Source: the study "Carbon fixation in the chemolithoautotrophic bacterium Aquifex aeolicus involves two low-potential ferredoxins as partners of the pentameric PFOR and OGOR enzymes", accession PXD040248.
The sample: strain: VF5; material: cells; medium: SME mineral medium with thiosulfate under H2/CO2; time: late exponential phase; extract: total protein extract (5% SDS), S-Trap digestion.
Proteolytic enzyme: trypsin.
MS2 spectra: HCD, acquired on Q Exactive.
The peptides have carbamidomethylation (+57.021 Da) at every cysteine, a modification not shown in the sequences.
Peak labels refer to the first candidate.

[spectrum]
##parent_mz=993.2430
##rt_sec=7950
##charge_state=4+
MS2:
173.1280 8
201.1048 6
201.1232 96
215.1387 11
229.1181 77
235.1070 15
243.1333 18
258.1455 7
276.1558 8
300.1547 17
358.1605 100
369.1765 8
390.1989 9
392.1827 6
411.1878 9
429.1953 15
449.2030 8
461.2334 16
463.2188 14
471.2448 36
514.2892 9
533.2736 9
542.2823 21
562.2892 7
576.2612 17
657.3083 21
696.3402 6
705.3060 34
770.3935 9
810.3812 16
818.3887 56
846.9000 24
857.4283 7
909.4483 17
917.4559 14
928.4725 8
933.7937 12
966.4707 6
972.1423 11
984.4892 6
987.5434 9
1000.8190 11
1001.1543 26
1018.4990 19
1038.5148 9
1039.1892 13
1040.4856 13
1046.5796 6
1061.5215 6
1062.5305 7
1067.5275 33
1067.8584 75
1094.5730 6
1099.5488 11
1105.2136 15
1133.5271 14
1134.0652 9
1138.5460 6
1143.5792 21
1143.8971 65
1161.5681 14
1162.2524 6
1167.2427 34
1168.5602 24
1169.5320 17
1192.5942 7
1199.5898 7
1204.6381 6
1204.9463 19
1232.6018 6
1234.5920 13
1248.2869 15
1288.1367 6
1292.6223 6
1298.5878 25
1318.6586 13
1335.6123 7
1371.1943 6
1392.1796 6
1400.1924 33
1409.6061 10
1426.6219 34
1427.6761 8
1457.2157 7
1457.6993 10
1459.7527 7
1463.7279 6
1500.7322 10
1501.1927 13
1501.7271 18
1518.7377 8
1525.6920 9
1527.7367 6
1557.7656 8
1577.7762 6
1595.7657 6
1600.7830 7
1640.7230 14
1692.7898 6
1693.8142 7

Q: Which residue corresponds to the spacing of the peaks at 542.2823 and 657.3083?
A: They sit 115.0260 apart, and that matches aspartate (D) (residue mass 115.0269).

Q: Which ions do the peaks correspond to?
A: 276.1558 y2, 390.1989 y3, 461.2334 y4, 576.2612 y5, 705.3060 y6, 818.3887 y7, 917.4559 y8, 1018.4990 y9, 1133.5271 y10, 1234.5920 y11, 1335.6123 y12, 1692.7898 y15, 846.9000 y15^2+, 1400.1924 y24^2+, 933.7937 y24^3+, 1457.2157 y25^2+, 1500.7322 y26^2+, 1000.8190 y26^3+, 1038.5148 y27^3+, 1600.7830 y28^2+, 1067.5275 y28^3+, 1105.2136 y29^3+, 1167.2427 y31^3+, 1204.9463 y32^3+, 229.1181 b2, 358.1605 b3, 471.2448 b4, 542.2823 b5, 657.3083 b6, 770.3935 b7, 857.4283 b8, 258.1455 y2-H2O, 1518.7377 b27-NH3^2+, 201.1232 a2, 514.2892 a5, 215.1387 internal-LE-CO, 243.1333 internal-LE, 300.1547 internal-LAD, 429.1953 internal-ELAD, 463.2188 internal-PYTT, 1001.1543 y26^3+ M+1, 1067.8584 y28^3+ M+1

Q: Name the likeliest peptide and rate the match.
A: DLELADISLSNPQEEEKRPLPPYTTDTVLEDANEK
Confidence: 99%

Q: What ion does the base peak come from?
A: Assignment for m/z 358.1605: b3, i.e. the first 3 residues (DLE), charge 1+.

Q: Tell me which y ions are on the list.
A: y2, y3, y4, y5, y6, y7, y8, y9, y10, y11, y12, y15, y24, y25, y26, y27, y28, y29, y31 and y32.